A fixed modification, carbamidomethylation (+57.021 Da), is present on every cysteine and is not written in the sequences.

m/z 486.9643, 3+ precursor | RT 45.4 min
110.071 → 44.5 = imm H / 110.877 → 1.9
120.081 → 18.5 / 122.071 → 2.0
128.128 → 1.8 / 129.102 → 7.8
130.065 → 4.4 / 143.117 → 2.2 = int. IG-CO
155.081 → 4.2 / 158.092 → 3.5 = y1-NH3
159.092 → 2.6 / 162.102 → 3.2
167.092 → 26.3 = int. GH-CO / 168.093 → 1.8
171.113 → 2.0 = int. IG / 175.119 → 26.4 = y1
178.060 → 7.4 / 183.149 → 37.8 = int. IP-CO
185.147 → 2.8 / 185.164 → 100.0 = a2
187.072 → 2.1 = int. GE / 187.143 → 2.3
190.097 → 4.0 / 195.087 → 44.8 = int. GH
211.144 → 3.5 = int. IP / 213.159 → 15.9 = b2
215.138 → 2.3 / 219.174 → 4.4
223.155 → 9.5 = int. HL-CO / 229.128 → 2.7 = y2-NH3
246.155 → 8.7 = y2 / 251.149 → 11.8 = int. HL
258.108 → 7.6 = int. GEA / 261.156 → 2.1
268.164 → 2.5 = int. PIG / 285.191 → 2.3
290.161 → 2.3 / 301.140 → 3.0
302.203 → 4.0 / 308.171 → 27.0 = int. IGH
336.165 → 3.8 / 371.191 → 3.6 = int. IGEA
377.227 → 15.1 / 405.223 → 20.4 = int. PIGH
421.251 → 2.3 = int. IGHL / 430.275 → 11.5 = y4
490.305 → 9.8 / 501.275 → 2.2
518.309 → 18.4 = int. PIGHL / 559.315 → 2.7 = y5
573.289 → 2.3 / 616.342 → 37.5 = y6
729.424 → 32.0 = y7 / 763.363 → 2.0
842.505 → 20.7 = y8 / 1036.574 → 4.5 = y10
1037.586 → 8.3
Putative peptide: VIPIGHLIGEAIAR (confident)
Elemental formula: C67H115N19O17 | Monoisotopic mass: 1457.8718 Da | Precursor mass error: -0.5 ppm | Intensity explained: 81% | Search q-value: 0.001 | Order taken from the database: V1-I2, P3-I4, G5-H6, A11-I12

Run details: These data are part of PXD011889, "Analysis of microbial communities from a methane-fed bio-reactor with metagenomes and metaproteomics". Conditions of this sample: organism: bioreactor microbial community (Methylocystis, Pseudoxanthomonas, Meiothermus); treatment: methane with selenate as electron acceptor. The proteins had been digested by trypsin. Run on Q Exactive Plus, fragmented with HCD.